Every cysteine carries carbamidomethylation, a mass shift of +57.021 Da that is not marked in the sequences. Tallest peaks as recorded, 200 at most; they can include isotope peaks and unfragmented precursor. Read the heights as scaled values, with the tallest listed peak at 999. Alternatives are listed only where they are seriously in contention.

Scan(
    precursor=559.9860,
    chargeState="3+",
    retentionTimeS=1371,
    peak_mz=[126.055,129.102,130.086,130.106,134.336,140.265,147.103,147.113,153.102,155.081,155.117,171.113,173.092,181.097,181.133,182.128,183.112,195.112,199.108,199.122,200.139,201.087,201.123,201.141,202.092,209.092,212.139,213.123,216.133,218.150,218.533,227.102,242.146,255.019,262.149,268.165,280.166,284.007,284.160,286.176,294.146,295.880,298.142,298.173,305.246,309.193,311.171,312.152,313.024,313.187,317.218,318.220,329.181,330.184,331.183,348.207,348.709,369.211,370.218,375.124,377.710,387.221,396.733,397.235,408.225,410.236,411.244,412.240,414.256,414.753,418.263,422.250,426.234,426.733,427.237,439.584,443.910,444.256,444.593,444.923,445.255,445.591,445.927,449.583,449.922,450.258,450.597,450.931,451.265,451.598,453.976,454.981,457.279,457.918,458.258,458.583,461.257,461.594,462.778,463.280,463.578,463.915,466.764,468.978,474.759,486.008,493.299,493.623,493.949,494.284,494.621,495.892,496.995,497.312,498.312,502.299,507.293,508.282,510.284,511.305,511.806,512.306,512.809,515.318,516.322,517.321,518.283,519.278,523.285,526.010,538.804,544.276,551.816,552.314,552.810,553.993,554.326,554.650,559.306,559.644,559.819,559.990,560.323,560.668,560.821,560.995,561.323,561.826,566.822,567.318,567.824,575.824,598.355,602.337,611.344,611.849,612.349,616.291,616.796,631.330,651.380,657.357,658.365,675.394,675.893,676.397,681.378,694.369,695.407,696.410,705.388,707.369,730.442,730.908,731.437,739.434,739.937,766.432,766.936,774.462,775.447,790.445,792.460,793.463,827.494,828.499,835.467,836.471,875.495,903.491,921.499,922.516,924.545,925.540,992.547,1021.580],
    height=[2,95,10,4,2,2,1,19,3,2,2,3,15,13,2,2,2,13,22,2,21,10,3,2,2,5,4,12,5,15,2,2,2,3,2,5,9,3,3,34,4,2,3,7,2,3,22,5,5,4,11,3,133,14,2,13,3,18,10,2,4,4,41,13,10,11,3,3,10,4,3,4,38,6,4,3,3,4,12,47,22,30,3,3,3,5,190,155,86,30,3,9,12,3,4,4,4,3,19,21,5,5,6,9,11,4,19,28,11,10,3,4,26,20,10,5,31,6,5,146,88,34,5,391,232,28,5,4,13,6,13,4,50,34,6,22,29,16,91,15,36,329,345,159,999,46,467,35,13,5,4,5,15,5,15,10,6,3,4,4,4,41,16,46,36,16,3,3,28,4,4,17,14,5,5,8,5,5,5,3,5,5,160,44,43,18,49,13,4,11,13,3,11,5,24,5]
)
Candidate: AEKKAEPPPSKPTVAK
Probability: 99%
Source protein: bMERB domain-containing protein 1 (BMERB1, Q96MC5)
Species: Homo sapiens
Precursor neutral mass: 1676.936 Da
Interpreted peaks: 129.102 -> y1-H2O | 130.086 -> y1-NH3 | 130.106 -> y1-H2O 13C | 147.113 -> y1 | 171.113 -> int VA | 173.092 -> a2 | 181.097 -> int PT-H2O | 195.112 -> int PP | 199.108 -> int PT | 200.139 -> y2-H2O | 201.087 -> b2 | 201.123 -> y2-NH3 | 201.141 -> y2-H2O 13C | 202.092 -> b2 13C | 209.092 -> int EP-H2O | 216.133 -> int SK | 218.150 -> y2 | 227.102 -> int EP | 280.166 -> int PTV-H2O | 298.142 -> int AEP | 298.173 -> int PTV | 311.171 -> b3-H2O | 312.152 -> b3-NH3 | 313.187 -> int PSK | 317.218 -> y3 | 318.220 -> y3 13C | 329.181 -> b3 | 330.184 -> b3 13C | 369.211 -> int PTVA | 370.218 -> int PTVA 13C | 377.710 -> b7++ | 410.236 -> int PPSK | 414.256 -> y8++ | 414.753 -> y8++ 13C | 418.263 -> y4 | 426.234 -> b8++ | 426.733 -> b8++ 13C | 427.237 -> b8++ 13C2 | 450.597 -> y13+++ | 450.931 -> y13+++ 13C | 451.265 -> y13+++ 13C2 | 451.598 -> y13+++ 13C3 | 457.279 -> b4 | 462.778 -> y9++ | 463.280 -> y9++ 13C | 474.759 -> b9++ | 493.299 -> y14+++ | 497.312 -> y5-H2O | 498.312 -> y5-H2O 13C | 502.299 -> y10-H2O++ | 507.293 -> int PPPSK | 511.305 -> y10++ | 511.806 -> y10++ 13C | 512.306 -> y10++ 13C2 | 512.809 -> y10++ 13C3 | 515.318 -> y5 | 516.322 -> y5 13C | 517.321 -> y5 13C2 | 518.283 -> b10++ | 559.990 -> prec+++ | 560.323 -> prec+++ 13C | 566.822 -> y11-H2O++ | 567.318 -> y11-H2O++ 13C | 567.824 -> y11-H2O++ 13C2 | 575.824 -> y11++ | 602.337 -> y12-H2O++ | 611.344 -> y12++ | 611.849 -> y12++ 13C | 612.349 -> y12++ 13C2 | 657.357 -> b6 | 658.365 -> b6 13C | 675.394 -> y13++ | 675.893 -> y13++ 13C | 676.397 -> y13++ 13C2 | 681.378 -> b13++ | 730.442 -> y7 | 730.908 -> b14++ | 739.434 -> y14++ | 739.937 -> y14++ 13C | 766.432 -> b15++ | 766.936 -> b15++ 13C | 827.494 -> y8 | 828.499 -> y8 13C | 924.545 -> y9 | 925.540 -> y9 13C

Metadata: The analysed material came from Homo sapiens. The proteins underwent trypsin digestion. Fragmentation was done with HCD.